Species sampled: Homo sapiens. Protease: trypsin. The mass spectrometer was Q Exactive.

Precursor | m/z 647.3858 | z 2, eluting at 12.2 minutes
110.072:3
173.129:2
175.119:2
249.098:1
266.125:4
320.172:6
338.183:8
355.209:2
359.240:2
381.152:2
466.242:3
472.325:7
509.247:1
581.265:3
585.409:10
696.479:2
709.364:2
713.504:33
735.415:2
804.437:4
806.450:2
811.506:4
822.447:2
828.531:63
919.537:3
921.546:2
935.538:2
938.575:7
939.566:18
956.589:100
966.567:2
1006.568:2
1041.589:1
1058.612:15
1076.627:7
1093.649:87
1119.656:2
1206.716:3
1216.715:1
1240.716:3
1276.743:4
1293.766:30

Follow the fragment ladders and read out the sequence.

With m/z 647.3858 and charge 2+, the precursor has a neutral mass of 1292.757 Da.

y ladder as read from the C-terminus, with water plus a proton (19.018) as the base:
y1 175.119: +156.101 = R
y3 359.240: +184.121 = a gap, perhaps A + L/I
y4 472.325: +113.085 = L/I
y5 585.409: +113.084 = L/I
y6 713.504: +128.095 = K
y7 828.531: +115.027 = D
y8 956.589: +128.058 = Q
y9 1093.649: +137.060 = H
Step from the last y ion to MH+: 200.12 = a gap, perhaps L/I + S, or T + V

Beginning at a proton (1.007), read the b ions from the N-terminus:
b ion 338.183: +337.176 = an unread stretch
b ion 466.242: +128.059 = Q
b ion 581.265: +115.023 = D
b ion 709.364: +128.099 = K
b ion 822.447: +113.083 = L/I
b ion 935.538: +113.091 = L/I
b ion 1006.568: +71.030 = A
b ion 1119.656: +113.088 = L/I
From the final b ion to the whole peptide (MH+ minus water): 156.10 = R

Reading, N- to C-terminus: (200.12 Da)HQDKLLALR (unresolved stretches are given as masses). Any L could be I.

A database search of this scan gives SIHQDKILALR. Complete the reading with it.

200.12 Da is SI, whose residues add up to 200.116.
Calculated mass 1292.756 Da; observed 1292.757 Da.

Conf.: very high, 99%
Peak identities: 110.072 imm(H); 173.129 a2; 175.119 y1; 266.125 internal-HQ; 320.172 b3-H2O; 338.183 b3; 359.240 y3; 381.152 internal-HQD; 466.242 b4; 472.325 y4; 509.247 internal-HQDK; 581.265 b5; 585.409 y5; 696.479 y6-NH3; 709.364 b6; 713.504 y6; 804.437 b7-H2O; 811.506 y7-NH3; 822.447 b7; 828.531 y7; 935.538 b8; 938.575 y8-H2O; 939.566 y8-NH3; 956.589 y8; 1006.568 b9; 1076.627 y9-NH3; 1093.649 y9; 1119.656 b10; 1293.766 p